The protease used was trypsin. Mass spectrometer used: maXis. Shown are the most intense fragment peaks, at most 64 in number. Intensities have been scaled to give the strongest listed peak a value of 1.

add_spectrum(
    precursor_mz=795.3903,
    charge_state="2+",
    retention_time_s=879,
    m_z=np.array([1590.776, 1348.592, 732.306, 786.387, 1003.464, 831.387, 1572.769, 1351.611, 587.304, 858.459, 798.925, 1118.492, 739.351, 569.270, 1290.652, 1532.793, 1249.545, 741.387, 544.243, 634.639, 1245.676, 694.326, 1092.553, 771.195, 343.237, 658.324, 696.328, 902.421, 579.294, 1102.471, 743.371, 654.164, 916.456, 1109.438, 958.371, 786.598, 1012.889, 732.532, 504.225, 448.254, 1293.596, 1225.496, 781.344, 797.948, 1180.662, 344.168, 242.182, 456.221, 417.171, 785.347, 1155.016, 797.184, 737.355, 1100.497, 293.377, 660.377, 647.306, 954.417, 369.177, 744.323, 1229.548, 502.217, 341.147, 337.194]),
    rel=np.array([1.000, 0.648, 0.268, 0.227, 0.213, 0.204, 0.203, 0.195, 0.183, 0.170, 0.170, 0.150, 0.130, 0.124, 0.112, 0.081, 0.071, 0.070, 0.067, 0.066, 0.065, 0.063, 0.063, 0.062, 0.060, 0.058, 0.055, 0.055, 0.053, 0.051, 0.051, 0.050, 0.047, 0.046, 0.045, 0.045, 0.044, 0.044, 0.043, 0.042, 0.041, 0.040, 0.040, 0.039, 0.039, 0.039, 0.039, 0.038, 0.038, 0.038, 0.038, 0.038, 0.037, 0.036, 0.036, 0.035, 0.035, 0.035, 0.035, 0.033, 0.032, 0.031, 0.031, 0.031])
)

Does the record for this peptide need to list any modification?
The answer is yes: carbamidomethylation on C11.

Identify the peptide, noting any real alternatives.
- LKTEDTAVYYC[Carbamidomethyl]AR (secure)

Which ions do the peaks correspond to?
[(1348.592, "y11"), (732.306, "y5"), (786.387, "precursor-H2O++"), (1003.464, "y8"), (831.387, "y6"), (587.304, "b5"), (858.459, "b8"), (1118.492, "y9"), (741.387, "b7-H2O"), (343.237, "b3"), (902.421, "y7"), (242.182, "b2"), (1100.497, "y9-H2O"), (1229.548, "y10-H2O")]

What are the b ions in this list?
b2, b3, b5 and b8.

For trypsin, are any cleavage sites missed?
1, namely after K2.